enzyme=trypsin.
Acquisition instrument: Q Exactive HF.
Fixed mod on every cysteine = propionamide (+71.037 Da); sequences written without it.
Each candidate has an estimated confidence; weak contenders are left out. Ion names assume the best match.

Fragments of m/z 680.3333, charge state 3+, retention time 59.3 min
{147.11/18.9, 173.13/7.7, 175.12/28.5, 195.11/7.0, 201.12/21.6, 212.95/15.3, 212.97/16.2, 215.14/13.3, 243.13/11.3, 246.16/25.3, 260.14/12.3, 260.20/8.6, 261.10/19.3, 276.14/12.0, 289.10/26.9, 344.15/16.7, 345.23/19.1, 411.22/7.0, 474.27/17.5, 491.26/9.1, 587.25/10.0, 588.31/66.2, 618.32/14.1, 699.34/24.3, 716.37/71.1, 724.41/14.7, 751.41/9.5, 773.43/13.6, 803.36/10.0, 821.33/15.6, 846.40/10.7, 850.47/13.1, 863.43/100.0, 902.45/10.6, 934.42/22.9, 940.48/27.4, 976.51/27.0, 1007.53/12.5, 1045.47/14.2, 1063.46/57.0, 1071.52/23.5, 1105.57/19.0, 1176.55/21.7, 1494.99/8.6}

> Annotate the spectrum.
175.12 [y1 +R], 246.16 [y2 +A], 345.23 [y3 +V], 474.27 [y4 +E], 588.31 [y5 +N], 716.37 [y6 +Q], 863.43 [y7 +F], 976.51 [y8 +I], 1105.57 [y9 +E], 260.14 [b2 +MK], 821.33 [b7], 934.42 [b8 +L], 1063.46 [b9 +E], 1176.55 [b10 +I], 699.34 [y6-NH3], 846.40 [y7-NH3], 587.25 [b5-H2O], 173.13 [int(SL-CO)], 201.12 [int(SL)], 215.14 [int(LE-CO)], 243.13 [int(LE)], 276.14 [int(FQ)]

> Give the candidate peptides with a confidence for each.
{"MKEDTESLEIFQNEVAR": "very strong"}

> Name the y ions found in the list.
y1, y2, y3, y4, y5, y6, y7, y8 and y9.

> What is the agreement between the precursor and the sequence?
The error is +5.1 ppm relative to the theoretical m/z of 680.3298.

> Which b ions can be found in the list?
b2, b7, b8, b9 and b10.

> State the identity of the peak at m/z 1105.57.
m/z 1105.57 corresponds to y9, i.e. the last 9 residues (EIFQNEVAR), charge 1+.